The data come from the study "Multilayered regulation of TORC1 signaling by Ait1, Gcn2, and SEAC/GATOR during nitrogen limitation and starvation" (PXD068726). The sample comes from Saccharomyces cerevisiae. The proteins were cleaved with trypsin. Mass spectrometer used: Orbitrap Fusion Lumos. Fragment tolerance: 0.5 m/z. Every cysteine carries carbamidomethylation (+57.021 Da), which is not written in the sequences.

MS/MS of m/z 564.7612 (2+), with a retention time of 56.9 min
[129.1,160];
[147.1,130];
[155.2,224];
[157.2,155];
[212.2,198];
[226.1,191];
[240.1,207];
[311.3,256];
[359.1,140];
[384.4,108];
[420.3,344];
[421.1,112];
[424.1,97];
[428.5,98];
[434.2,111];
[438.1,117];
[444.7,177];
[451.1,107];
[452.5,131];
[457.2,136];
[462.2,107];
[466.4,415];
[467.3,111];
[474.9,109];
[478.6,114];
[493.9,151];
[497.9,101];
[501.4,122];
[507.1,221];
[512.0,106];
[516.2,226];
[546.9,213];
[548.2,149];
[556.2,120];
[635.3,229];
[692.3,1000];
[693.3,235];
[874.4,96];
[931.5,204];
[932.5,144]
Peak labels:
a2 129.1
b2 157.2
b3-98 226.1
y4 420.3
y4 M+1 421.1
y10-98^2 466.4
y5 548.2
y6 635.3
y7 692.3
y7 M+1 693.3
y9-98 874.4
y10-98 931.5
y10-98 M+1 932.5
Top candidate: VGS(+79.97)IGSQSASR
ID confidence: almost certain, 99%
Lower-ranked matches: nothing close
Modified residues: phosphorylation on S3; Elemental formula: C41H74N15O20P; Calculated mass: 1127.4972 Da; Precursor error: +9.4 ppm; Intensity explained: 47%; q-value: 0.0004; Observed mass: 1127.508 Da